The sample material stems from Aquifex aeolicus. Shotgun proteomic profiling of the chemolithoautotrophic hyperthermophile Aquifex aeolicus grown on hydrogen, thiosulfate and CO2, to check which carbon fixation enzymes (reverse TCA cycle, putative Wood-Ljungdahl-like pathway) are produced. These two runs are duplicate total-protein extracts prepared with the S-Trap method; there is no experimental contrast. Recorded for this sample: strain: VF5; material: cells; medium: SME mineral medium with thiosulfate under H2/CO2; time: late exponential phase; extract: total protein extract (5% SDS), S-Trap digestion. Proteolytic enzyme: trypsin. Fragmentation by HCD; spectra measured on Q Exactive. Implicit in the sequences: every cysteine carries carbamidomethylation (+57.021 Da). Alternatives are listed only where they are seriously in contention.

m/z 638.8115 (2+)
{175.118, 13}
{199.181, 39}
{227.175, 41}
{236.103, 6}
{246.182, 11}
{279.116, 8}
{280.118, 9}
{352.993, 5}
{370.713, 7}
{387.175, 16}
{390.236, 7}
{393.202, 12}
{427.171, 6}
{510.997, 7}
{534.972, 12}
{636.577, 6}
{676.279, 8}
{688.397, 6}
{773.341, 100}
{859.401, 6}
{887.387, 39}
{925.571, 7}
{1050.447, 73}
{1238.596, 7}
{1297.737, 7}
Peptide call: ILYNPEENER [99%]
Chemical formula: C55H85N15O20
Precursor mass error: -0.8 ppm
Share of listed intensity explained: 71%
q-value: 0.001
Species: Aquifex aeolicus
Neutral mass: 1275.608 Da
Order not fixed by the main ion series: P5-E9
Fragment assignments: y1 (175.12), a2 (199.18), b2 (227.18), y6++ (387.18), b3 (390.24), y6 (773.34), y7 (887.39), y8 (1050.45)